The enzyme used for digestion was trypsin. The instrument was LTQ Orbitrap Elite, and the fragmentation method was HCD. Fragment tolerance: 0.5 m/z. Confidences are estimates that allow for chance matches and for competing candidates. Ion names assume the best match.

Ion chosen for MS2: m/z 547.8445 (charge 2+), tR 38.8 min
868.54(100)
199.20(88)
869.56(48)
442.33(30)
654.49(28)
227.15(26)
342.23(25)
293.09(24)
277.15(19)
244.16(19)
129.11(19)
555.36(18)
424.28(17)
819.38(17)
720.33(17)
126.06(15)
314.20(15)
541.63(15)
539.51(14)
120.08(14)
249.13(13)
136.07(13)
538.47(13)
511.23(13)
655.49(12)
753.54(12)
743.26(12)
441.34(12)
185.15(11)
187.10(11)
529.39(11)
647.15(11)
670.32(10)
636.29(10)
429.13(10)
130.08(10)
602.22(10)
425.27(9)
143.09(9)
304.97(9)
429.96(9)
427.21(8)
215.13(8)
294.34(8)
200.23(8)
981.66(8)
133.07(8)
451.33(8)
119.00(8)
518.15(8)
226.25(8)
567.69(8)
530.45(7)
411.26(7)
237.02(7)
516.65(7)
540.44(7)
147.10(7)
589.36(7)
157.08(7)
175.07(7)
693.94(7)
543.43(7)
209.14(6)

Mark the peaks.
129.11 y1-H2O, 147.10 y1, 199.20 a2, 209.14 b2-H2O, 226.25 y2-H2O, 227.15 b2, 244.16 y2, 314.20 a3, 342.23 b3, 424.28 y4-H2O or b4-NH3, 441.34 b4, 442.33 y4, 555.36 y5, 654.49 y6, 655.49 y6 iso1, 753.54 y7, 868.54 y8, 869.56 y8 iso1, 981.66 y9

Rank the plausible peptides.
LIDVVLPTPK
Match probability: 99%

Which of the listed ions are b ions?
b2, b3 and b4.

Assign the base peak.
Peak m/z 868.54 -> y8: the last 8 residues (DVVLPTPK), charge 1+.

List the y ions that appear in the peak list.
y1, y2, y4, y5, y6, y7, y8 and y9.